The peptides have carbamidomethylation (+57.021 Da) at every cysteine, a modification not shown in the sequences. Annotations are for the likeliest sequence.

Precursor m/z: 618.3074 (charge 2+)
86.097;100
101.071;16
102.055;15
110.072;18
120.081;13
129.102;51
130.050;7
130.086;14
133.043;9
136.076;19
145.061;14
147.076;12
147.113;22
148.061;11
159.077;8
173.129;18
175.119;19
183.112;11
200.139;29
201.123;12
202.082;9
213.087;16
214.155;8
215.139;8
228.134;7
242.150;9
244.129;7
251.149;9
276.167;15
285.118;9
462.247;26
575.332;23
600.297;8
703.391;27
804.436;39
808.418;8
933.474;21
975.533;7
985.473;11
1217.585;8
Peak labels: 175.119 y1, 276.167 y2, 462.247 y3, 575.332 y4, 703.391 y5, 804.436 y6, 933.474 y7, 145.061 b2, 202.082 b3, 285.118 b4-H2O, 159.077 internal GT, 214.155 internal QL-CO, 242.150 internal QL, 86.097 immonium L/I, 101.071 immonium Q, 102.055 immonium E
What it could be:
- SGGTETQLWTR (confident, 99%)
Molecular formula: C52H82N16O19; Monoisotopic mass: 1234.5942 Da; Error: +4.9 ppm; Matched intensity: 52%; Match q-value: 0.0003; Organism: Nematostella vectensis; Stretches of unproven order: S1-G2

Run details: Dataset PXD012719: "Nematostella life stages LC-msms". The sample is from Nematostella vectensis. The protein sample was treated with trypsin for digestion. The instrument used was Q Exactive. Multiply charged fragments may be listed at their singly charged m/z, since the data were charge-deconvoluted.